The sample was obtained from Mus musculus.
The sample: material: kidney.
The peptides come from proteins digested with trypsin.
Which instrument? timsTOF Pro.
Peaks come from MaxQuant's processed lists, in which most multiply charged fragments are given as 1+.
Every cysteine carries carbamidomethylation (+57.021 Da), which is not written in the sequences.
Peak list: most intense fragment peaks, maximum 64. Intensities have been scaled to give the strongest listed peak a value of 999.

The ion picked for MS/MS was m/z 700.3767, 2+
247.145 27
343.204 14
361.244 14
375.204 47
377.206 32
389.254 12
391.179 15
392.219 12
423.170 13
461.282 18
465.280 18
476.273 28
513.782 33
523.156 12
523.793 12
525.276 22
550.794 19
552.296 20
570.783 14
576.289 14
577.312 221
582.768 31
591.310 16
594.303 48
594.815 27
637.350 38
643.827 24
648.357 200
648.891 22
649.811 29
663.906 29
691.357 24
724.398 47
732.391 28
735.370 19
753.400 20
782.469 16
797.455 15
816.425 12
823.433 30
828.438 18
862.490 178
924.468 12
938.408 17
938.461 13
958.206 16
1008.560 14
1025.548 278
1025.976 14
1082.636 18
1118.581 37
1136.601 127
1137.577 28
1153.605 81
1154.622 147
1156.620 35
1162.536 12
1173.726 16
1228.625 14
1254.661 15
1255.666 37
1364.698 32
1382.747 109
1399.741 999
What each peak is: y4 476.273, y5 577.312, y6 648.357, y7 862.490, y8 1025.548, y9 1153.605, b2 247.145, b3 375.204, b6 823.433, b7 924.468, y9-NH3 1136.601, b5-NH3 735.370, prec 1399.741
Candidates, best first:
1) FVQYK(+86.04)ATSLEK	0.90
Modified residues: hydroxyisobutyrylation on K5; Calculated monoisotopic mass: 1398.7395 Da; Precursor error: -0.5 ppm; Bonds covered: 6 of 10; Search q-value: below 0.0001; Taxon: Mus musculus; Neutral mass: 1398.739 Da